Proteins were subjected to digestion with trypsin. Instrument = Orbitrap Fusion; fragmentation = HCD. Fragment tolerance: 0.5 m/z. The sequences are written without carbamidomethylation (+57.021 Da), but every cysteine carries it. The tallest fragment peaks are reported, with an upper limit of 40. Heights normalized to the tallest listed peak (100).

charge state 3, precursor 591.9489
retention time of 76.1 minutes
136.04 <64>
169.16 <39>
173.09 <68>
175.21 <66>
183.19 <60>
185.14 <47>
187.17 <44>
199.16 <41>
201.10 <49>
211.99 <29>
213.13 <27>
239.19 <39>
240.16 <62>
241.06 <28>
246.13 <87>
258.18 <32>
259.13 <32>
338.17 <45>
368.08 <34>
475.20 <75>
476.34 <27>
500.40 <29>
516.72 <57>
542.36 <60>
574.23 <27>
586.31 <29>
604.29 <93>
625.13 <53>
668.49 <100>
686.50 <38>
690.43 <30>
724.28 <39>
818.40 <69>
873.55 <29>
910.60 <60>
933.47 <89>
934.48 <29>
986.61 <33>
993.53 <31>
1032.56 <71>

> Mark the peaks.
[(175.21, "y1"), (338.17, "y2"), (475.20, "y3"), (604.29, "y4"), (818.40, "y6"), (933.47, "y7"), (1032.56, "y8"), (516.72, "y8^2+"), (136.04, "imm(Y)"), (476.34, "y3 iso1"), (934.48, "y7 iso1")]

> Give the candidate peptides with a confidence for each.
QQQEEVVDTLEHYR
Match probability: 0.99